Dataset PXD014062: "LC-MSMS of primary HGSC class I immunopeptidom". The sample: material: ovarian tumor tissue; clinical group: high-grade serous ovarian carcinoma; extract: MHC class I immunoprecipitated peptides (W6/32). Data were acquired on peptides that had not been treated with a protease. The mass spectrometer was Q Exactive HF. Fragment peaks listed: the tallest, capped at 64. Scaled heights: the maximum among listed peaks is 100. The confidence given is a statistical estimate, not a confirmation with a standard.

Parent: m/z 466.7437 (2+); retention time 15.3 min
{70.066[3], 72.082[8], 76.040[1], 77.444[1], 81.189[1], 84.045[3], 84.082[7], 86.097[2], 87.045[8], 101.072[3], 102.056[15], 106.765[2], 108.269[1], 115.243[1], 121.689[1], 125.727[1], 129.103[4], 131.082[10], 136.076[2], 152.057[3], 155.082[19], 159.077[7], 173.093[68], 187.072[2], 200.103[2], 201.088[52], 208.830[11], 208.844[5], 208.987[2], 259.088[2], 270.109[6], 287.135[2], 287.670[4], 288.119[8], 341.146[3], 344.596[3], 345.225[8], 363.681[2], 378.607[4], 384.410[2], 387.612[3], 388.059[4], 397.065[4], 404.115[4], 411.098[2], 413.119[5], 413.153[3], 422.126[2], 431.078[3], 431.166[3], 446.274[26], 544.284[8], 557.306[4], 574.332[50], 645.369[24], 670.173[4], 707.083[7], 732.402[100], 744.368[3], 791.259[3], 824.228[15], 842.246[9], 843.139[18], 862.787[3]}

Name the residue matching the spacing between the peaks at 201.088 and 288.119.
Difference 87.031, in line with serine (S) (residue mass 87.032).

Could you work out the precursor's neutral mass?
931.473 Da. Working: subtract the proton mass 1.00728 from the m/z, then multiply by 2.

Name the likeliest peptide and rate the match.
AESAQTRVA (confidence 99%)

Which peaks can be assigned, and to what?
y3 345.225 | y4 446.274 | y5 574.332 | y5^2+ 287.670 | y6 645.369 | y7 732.402 | b2 201.088 | b3 288.119 | b7 744.368 | y5-NH3 557.306 | b3-H2O 270.109 | b4-H2O 341.146 | b7-H2O^2+ 363.681 | a2 173.093 | int(SA-CO) 131.082 | int(SA) 159.077 | int(AQ) 200.103 | int(SAQ) 287.135 | Imm-V 72.082 | Imm-E-H2O 84.045 | Imm-Q 101.072 | Imm-E 102.056

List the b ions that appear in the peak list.
b2, b3 and b7.

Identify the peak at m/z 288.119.
Ion: b3. m/z: 288.119. Corresponds to the first 3 residues (AES), charge 1+.

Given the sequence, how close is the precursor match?
Theoretical m/z = 466.7434, thus error = +0.6 ppm.

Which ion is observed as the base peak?
The m/z 732.402 peak is y7, meaning the last 7 residues (SAQTRVA), charge 1+.